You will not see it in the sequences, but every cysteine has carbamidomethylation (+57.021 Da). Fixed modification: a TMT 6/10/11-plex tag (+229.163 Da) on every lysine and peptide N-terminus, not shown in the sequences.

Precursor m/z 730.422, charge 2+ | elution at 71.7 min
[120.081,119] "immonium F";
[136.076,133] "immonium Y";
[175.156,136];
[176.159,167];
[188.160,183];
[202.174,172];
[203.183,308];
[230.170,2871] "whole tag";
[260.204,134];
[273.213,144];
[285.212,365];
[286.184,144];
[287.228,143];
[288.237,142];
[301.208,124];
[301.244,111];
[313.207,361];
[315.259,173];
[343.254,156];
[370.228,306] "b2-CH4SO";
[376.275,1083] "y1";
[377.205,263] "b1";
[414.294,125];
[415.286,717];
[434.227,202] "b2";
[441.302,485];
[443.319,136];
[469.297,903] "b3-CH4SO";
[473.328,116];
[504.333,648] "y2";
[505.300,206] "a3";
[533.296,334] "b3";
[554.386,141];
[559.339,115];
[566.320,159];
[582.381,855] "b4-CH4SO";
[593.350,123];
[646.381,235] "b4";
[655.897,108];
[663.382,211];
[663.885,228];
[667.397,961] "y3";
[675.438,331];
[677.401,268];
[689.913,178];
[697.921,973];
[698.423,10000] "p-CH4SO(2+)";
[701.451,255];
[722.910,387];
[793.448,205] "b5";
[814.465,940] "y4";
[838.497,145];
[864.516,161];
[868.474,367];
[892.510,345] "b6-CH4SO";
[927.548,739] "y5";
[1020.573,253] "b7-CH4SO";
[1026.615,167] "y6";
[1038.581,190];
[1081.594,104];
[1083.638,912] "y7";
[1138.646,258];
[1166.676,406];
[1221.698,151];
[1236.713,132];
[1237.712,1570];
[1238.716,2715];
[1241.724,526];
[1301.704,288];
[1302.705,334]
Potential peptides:
1. M[+15.9949]GVLFYQK [0.99]
Mods: oxidation on M1; Formula: C63[13C]8H112N12[15N]2O16S; Matched intensity: 60%; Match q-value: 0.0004; Measured neutral mass: 1458.829 Da; Residues the ladder does not order: none

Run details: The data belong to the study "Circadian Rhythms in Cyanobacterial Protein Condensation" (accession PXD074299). Sample species: Synechococcus elongatus PCC 7942 = FACHB-805. Experimental condition: strain: PCC 7942; time: dusk; extract: soluble supernatant fraction. Proteins were proteolysed with trypsin. Mass spectrometer: Orbitrap Fusion Lumos. Fragmentation method: HCD.